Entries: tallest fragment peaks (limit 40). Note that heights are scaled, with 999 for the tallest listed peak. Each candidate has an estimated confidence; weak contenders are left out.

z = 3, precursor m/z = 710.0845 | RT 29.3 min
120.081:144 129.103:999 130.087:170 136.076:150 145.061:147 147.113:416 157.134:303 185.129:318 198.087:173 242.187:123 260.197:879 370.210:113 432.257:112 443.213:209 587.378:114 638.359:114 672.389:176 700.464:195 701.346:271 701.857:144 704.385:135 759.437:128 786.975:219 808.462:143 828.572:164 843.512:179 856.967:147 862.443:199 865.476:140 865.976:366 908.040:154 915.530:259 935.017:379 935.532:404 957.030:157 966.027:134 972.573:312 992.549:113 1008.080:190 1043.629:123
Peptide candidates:
1) LAEEIMKEDKIKIIVDLK (prob. 0.99)
Mods: none
Chemical formula: C96H170N22O29S
Calculated monoisotopic mass: 2127.2225 Da
Precursor mass error: +4.3 ppm
Bonds covered: 9 of 17
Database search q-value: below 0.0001
Measured neutral mass: 2127.232 Da
Stretches of unproven order: M6-K12, I14-D16
Matched peaks:
- 129.103: y1-H2O
- 260.197: y2
- 147.113: y1
- 935.017: b16++
- 185.129: b2
- 157.134: a2
- 786.975: y13++
- 443.213: b4
- 700.464: y6
- 1008.080: y17++
- 843.512: y14++
- 672.389: y17+++
- 130.087: y1-NH3
- 908.040: y15++
- 242.187: y2-H2O
- 587.378: y5

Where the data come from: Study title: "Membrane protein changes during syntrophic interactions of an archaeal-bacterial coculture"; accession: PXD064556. Species in the dataset: Nitratidesulfovibrio vulgaris str. Hildenborough and Methanococcus maripaludis S2. Sample details: treatment: monoculture; material: whole cells; medium: CCMA medium, anaerobic, 37 °C; time: stationary phase. Digestion: trypsin. Fragmentation: HCD; instrument: Orbitrap Exploris 480.